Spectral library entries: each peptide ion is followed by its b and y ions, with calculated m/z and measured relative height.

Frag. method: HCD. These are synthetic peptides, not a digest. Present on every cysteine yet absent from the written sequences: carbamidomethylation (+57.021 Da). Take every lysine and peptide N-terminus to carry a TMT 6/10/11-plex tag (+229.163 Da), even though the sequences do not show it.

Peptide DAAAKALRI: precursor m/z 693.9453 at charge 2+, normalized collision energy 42
288.203	110	y2
345.197	999	b1
401.287	90	y3
416.234	340	b2
458.287	270	b5(2+)
472.324	110	y4
486.332	60	y7(2+)
487.271	310	b3
493.805	350	b6(2+)
521.850	909	y8(2+)
550.347	350	b7(2+)
558.308	270	b4
628.398	370	b8(2+)
900.619	80	y6
915.566	100	b5
971.656	120	y7
986.604	90	b6
1042.693	649	y8
1099.688	180	b7

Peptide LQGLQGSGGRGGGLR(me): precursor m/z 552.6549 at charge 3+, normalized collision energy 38
189.135	749	y1
302.219	10	y2
315.196	30	y6(2+)
343.254	420	b1
343.706	30	y7(2+)
359.240	30	y3
372.217	50	y8(2+)
415.733	40	y9(2+)
416.262	20	y4
444.244	110	y10(2+)
471.313	310	b2
473.283	390	y5
508.273	110	y11(2+)
528.334	999	b3
564.815	80	y12(2+)
592.341	100	b10(2+)
593.326	360	y13(2+)
641.418	569	b4
649.362	90	b12(2+)
657.355	569	y14(2+)
677.873	170	b13(2+)
734.415	200	b14(2+)
743.427	170	y8
769.477	130	b5
826.498	60	b6
887.481	20	y10
913.530	30	b7
970.552	20	b8
1015.539	20	y11
1027.573	20	b9
1313.703	10	y14

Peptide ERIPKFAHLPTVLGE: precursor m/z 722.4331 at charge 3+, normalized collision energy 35
148.060	90	y1
205.082	130	y2
258.161	20	b2(2+)
318.166	60	y3
359.213	10	b1
417.234	20	y4
515.314	20	b2
541.858	20	b5(2+)
615.335	80	y6
628.398	20	b3
650.911	130	b7(2+)
719.440	999	b8(2+)
728.419	20	y7
775.982	639	b9(2+)
824.509	30	b10(2+)
875.032	80	b11(2+)
924.567	60	b12(2+)
1300.814	10	b7

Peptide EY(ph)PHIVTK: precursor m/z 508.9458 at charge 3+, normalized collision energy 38
359.213	80	b1
376.276	210	y1
413.771	20	y5(2+)
418.681	999	b4(2+)
475.223	90	b5(2+)
477.323	539	y2
524.757	30	b6(2+)
576.392	659	y3
583.812	10	y7(2+)
602.242	230	b2
689.476	190	y4
699.295	40	b3
826.535	10	y5
836.354	120	b4

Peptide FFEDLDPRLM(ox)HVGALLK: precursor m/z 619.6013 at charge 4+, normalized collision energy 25
245.184	14	y2(2+)
376.276	222	y1
415.289	42	y6(2+)
489.360	291	y2
493.973	999	y11(3+)
549.611	83	b11(3+)
570.010	42	y13(3+)
582.634	83	b12(3+)
601.641	55	b13(3+)
602.444	111	y3
625.324	125	b8(2+)
653.350	14	b3
663.015	83	b15(3+)
673.481	55	y4
700.710	28	b16(3+)
730.502	319	y5
755.384	28	b10(2+)
768.377	97	b4
823.914	153	b11(2+)
829.571	14	y6
937.477	14	b14(2+)
996.488	791	b6

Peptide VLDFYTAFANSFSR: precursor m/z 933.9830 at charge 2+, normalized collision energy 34
175.119	210	y1
329.239	609	b1
442.323	250	b2
557.350	999	b3
704.418	170	b4
828.400	60	y7
867.481	140	b5
899.437	110	y8
968.529	90	b6
1000.485	200	y9
1039.566	180	b7
1163.548	180	y10
1186.635	100	b8
1257.672	70	b9
1310.616	519	y11
1425.643	240	y12
1538.727	300	y13

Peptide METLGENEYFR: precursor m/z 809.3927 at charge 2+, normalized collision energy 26
175.119	829	y1
322.187	120	y2
361.211	519	b1
485.251	559	y3
490.253	809	b2
591.301	480	b3
614.293	250	y4
704.385	529	b4
728.336	559	y5
761.406	240	b5
890.449	729	b6
914.400	470	y7
1004.492	260	b7
1027.484	310	y8
1128.532	649	y9
1133.535	999	b8
1257.575	500	y10
1296.598	460	b9
1443.666	350	b10

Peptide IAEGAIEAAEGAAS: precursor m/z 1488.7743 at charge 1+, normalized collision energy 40
343.254	849	b1
414.291	569	b2
543.334	619	b3
600.355	999	b4
671.393	879	b5
784.477	290	b6
913.519	280	b7
984.556	110	b8
1055.593	30	b9

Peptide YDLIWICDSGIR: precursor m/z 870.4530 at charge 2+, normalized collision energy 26
175.119	200	y1
345.224	30	y3
393.234	170	b1
432.257	999	y4
508.260	579	b2
547.283	30	y5
621.345	210	b3
707.314	100	y6
734.429	440	b4
820.398	120	y7
920.508	200	b5
1006.477	300	y8
1033.592	180	b6
1119.562	130	y9
1193.623	50	b7
1232.646	350	y10
1308.650	490	b8
1347.673	130	y11
1395.682	40	b9
1452.703	40	b10
1565.787	70	b11

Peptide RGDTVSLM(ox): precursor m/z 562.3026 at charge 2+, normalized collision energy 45
166.053	999	y1
279.137	90	y2
330.187	410	b4(2+)
379.722	205	b5(2+)
386.271	103	b1
423.238	576	b6(2+)
479.780	64	b7(2+)
558.320	320	b3
659.367	167	b4
758.436	141	b5
845.468	243	b6

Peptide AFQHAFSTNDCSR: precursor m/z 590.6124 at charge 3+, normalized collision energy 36
175.119	160	y1
262.151	20	y2
301.207	70	b1
357.200	549	b4(2+)
392.719	220	b5(2+)
422.182	180	y3
448.276	200	b2
466.253	20	b6(2+)
509.769	20	b7(2+)
537.209	30	y4
576.334	999	b3
597.751	10	y10(2+)
651.252	60	y5
713.393	60	b4
752.299	110	y6
784.430	20	b5
839.331	290	y7
986.400	400	y8
1057.437	190	y9
1194.496	10	y10

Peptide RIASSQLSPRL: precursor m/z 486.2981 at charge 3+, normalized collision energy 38
132.102	280	y1
193.639	140	b1(2+)
285.700	70	b3(2+)
288.203	70	y2
329.216	160	b4(2+)
372.732	180	b5(2+)
385.256	350	y3
436.761	809	b6(2+)
472.288	999	y4
493.303	390	b7(2+)
536.819	849	b8(2+)
585.372	629	y5
713.430	150	y6
744.457	70	b5
800.462	110	y7

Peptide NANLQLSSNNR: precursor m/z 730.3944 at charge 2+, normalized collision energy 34
175.119	490	y1
289.162	130	y2
344.213	719	b1
403.205	100	y3
415.250	440	b2
490.237	200	y4
529.293	759	b3
577.269	400	y5
642.377	529	b4
690.353	240	y6
770.436	999	b5
818.411	360	y7
883.520	599	b6
931.496	310	y8
970.552	280	b7
1045.538	360	y9
1057.584	100	b8
1116.576	370	y10
1171.627	120	b9
1285.670	370	b10